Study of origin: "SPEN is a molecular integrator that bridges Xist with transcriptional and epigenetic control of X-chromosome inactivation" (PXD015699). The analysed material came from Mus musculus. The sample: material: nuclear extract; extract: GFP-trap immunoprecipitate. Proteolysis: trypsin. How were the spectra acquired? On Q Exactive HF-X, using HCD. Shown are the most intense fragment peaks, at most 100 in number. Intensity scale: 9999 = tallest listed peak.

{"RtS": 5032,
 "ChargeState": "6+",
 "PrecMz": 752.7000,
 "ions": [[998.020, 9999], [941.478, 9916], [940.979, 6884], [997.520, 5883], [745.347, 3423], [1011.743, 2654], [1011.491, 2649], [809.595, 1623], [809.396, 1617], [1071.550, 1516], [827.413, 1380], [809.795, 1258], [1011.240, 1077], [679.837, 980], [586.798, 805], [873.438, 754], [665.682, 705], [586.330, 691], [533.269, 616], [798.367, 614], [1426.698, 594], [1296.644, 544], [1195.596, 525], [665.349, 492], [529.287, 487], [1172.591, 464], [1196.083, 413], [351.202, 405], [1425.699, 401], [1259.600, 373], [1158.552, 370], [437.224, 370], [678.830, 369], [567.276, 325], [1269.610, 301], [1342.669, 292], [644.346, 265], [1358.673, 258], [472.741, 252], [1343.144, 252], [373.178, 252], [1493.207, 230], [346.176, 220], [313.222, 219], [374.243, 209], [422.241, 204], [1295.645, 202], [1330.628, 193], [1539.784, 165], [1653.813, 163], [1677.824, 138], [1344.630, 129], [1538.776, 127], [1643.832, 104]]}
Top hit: AEPATPAEAAQSDRHSLLEHSREFLDFFWDIAKPDQETR
Match confidence: tentative, 60%
Peak labels: y15++ isotope 941.478; y15++ 940.979; y6 745.347; y11++ 679.837; y10++ 586.798; y7 873.438; y4 533.269; y9++ 529.287; y10 1172.591; y7++ 437.224; b6 567.276; y11 1358.673; y8++ 472.741; y6++ 373.178; internal-IAK 313.222